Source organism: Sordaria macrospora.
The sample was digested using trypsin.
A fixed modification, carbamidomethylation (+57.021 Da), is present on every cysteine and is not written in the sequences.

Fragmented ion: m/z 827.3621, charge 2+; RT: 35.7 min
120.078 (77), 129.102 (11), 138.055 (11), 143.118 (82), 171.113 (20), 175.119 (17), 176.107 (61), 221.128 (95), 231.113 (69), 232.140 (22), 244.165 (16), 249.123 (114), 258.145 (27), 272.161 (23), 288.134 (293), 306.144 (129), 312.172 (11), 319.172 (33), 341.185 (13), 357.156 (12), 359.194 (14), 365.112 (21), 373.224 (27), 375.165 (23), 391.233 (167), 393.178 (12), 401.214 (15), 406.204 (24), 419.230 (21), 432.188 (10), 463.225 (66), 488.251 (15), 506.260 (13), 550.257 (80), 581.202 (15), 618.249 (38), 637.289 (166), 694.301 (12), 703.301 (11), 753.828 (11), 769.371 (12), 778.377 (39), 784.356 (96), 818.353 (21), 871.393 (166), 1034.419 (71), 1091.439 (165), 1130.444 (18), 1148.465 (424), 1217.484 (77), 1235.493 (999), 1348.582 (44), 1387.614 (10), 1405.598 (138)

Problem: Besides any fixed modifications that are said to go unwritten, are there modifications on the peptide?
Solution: Yes. Modification list: dioxidation on M8.

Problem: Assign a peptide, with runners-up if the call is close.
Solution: FTGISGGM(+31.99)SFSSGSSGR, strong

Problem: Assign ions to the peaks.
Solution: 175.12 is y1, 232.14 is y2, 319.17 is y3, 406.20 is y4, 463.23 is y5, 550.26 is y6, 637.29 is y7, 784.36 is y8, 871.39 is y9, 1034.42 is y10, 1091.44 is y11, 1148.47 is y12, 1235.49 is y13, 618.25 is y13(2+), 1348.58 is y14, 1405.60 is y15, 703.30 is y15(2+), 753.83 is y16(2+), 249.12 is b2, 306.14 is b3, 419.23 is b4, 506.26 is b5, 1130.44 is y12-H2O, 1217.48 is y13-H2O, 694.30 is y15-H2O(2+), 231.11 is b2-H2O, 288.13 is b3-H2O, 401.21 is b4-H2O, 488.25 is b5-H2O, 221.13 is a2, 391.23 is a4, 818.35 is parent-H2O(2+), 143.12 is int. GI-CO, 171.11 is int. GI, 258.15 is int. GIS, 272.16 is int. TGI, 359.19 is int. TGIS, 365.11 is int. SGGM(+31.99), 120.08 is immonium F